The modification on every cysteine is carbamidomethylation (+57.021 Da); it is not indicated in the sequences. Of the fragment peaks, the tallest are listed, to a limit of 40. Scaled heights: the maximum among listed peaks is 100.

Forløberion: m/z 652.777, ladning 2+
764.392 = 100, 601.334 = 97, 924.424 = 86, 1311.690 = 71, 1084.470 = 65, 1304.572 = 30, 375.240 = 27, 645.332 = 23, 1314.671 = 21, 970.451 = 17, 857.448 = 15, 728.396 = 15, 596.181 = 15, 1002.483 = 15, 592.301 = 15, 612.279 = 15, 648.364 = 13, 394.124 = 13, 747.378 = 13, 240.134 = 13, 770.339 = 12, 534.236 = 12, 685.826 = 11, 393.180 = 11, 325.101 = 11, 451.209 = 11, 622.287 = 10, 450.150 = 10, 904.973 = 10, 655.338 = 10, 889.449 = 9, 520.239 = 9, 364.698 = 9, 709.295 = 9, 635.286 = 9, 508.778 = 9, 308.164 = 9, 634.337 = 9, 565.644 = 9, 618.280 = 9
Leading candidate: GYCCYPEISR
Match probability: 0.99
PTMs: only the fixed ones
Calculated monoisotopic mass: 1303.5325 Da
Matched intensity: 44%
Bonds covered: 5 of 9
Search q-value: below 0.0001
What each peak is:
764.392 = 100 "y6", 601.334 = 97 "y5", 924.424 = 86 "y7", 1311.690 = 71 "unknown", 1084.470 = 65 "y8", 1304.572 = 30 "unknown", 375.240 = 27 "y3", 645.332 = 23 "unknown", 1314.671 = 21 "unknown", 970.451 = 17 "unknown", 857.448 = 15 "unknown", 728.396 = 15 "unknown", 596.181 = 15 "unknown", 1002.483 = 15 "unknown", 592.301 = 15 "unknown", 612.279 = 15 "unknown", 648.364 = 13 "unknown", 394.124 = 13 "unknown", 747.378 = 13 "y6-17", 240.134 = 13 "unknown", 770.339 = 12 "unknown", 534.236 = 12 "unknown", 685.826 = 11 "unknown", 393.180 = 11 "unknown", 325.101 = 11 "unknown", 451.209 = 11 "unknown", 622.287 = 10 "unknown", 450.150 = 10 "unknown", 904.973 = 10 "unknown", 655.338 = 10 "unknown", 889.449 = 9 "unknown", 520.239 = 9 "unknown", 364.698 = 9 "unknown", 709.295 = 9 "unknown", 635.286 = 9 "unknown", 508.778 = 9 "unknown", 308.164 = 9 "unknown", 634.337 = 9 "unknown", 565.644 = 9 "unknown", 618.280 = 9 "unknown"

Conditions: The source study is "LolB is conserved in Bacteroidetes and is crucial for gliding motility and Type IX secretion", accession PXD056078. Sample species: Flavobacterium johnsoniae. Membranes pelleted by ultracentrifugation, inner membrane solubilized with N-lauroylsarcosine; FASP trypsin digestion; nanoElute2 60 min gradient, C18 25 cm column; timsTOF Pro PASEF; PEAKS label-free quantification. The proteins were cleaved with trypsin. The instrument in this experiment was timsTOF Pro.